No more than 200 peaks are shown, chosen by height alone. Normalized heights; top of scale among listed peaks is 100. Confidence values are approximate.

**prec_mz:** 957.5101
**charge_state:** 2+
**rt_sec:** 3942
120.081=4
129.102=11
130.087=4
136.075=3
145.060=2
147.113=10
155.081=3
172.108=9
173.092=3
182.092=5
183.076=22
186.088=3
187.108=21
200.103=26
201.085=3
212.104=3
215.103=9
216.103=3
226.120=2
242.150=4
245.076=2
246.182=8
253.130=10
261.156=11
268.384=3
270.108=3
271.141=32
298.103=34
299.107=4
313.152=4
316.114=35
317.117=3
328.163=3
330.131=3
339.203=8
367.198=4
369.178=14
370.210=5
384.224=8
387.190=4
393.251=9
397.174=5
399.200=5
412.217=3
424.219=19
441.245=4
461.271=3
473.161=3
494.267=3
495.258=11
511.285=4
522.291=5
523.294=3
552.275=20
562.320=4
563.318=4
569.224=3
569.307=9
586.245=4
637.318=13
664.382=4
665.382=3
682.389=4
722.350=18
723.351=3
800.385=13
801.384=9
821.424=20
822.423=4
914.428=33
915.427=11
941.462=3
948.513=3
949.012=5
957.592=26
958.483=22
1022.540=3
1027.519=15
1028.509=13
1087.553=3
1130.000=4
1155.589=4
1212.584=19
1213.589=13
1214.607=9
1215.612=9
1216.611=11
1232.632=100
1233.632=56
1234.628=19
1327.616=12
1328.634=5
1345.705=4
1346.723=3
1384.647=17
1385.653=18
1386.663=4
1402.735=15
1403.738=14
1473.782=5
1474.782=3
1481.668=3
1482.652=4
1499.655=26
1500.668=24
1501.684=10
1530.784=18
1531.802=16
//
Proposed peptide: QAALGAGLPNTVVC(+57.02)TTVNK [99%]
Calculated monoisotopic mass: 1913.0040 Da; Error: +0.8 ppm; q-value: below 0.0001; Protein: Acetyl-CoA C-acetyltransferase (A0A3Q7I756); Precursor neutral mass: 1913.006 Da
Explained peaks:
- y1-H2O, 129.102
- y1-NH3, 130.087
- y1, 147.113
- a2, 172.108
- b2-H2O, 182.092
- b2-NH3, 183.076
- int GAG, 186.088
- b2, 200.103
- int PN, 212.104
- int ALG, 242.150
- b3-H2O, 253.130
- y2, 261.156
- b3, 271.141
- int PNT, 313.152
- int AGLP, 339.203
- b4-NH3, 367.198
- b4, 384.224
- int PNTV, 412.217
- b5-NH3, 424.219
- b5, 441.245
- y4, 461.271
- b6-H2O, 494.267
- b6-NH3, 495.258
- int PNTVV, 511.285
- b7-NH3, 552.275
- y5, 562.320
- b7, 569.307
- b8-H2O, 664.382
- b8, 682.389
- y6, 722.350
- y6 13C, 723.351
- y7, 821.424
- y7 13C, 822.423
- prec-H2O++, 948.513
- prec-H2O++ 13C, 949.012
- y11-NH3, 1215.612
- y11-NH3 13C, 1216.611
- y11, 1232.632
- y11 13C, 1233.632
- y11 13C2, 1234.628
- y12, 1345.705
- y13, 1402.735
- y13 13C, 1403.738
- y14, 1473.782
- y14 13C, 1474.782
- y15, 1530.784
Likely interfering peptide: EADVDGDGQINYDEFVK (2+, m/z 957.42): b2 201.085, y2 246.182, b3 316.114, y3 393.251, y4 522.291, y5 637.318, y6 800.385, y7 914.428, y10 1212.584, y11 1327.616, y12 1384.647

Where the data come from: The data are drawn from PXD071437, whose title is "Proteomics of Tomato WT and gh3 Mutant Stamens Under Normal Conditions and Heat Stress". Biological source: Solanum lycopersicum. Protease used: trypsin. The peptides were measured on Q Exactive.